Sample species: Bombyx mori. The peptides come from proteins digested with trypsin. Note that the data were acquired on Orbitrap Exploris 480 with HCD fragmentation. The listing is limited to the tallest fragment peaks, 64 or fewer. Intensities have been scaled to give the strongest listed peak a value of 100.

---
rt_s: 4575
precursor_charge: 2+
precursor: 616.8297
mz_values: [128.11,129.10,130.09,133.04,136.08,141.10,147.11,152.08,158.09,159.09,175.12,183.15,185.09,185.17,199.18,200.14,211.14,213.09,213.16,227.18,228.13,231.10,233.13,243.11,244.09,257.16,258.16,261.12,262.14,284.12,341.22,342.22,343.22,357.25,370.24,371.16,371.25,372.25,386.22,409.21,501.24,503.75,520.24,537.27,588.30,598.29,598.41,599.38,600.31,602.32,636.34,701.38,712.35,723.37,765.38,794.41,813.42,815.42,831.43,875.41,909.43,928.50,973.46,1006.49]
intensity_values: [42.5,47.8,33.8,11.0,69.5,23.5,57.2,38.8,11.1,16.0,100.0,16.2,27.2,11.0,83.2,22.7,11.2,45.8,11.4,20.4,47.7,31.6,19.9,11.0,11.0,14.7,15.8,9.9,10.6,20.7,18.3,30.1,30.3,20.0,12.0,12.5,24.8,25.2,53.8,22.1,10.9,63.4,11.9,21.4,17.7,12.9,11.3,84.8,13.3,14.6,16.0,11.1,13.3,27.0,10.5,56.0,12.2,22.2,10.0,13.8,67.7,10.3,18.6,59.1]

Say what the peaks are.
{"y(1)": 147.11, "y(2)": 262.14, "y(3)": 409.21, "y(4)": 537.27, "y(5)": 636.34, "y(6)": 723.37, "y(7)": 794.41, "y(8)": 909.43, "y(9)": 1006.49, "y(9)²⁺": 503.75, "b(2)": 227.18, "y(1)-H2O": 129.10, "y(1)-NH3": 130.09, "y(4)-NH3": 520.24, "a(2)": 199.18, "internal PDA": 284.12, "internal PDAS": 371.16, "internal PDASVQ": 598.29}

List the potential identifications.
LLPDASVQFDK (0.99)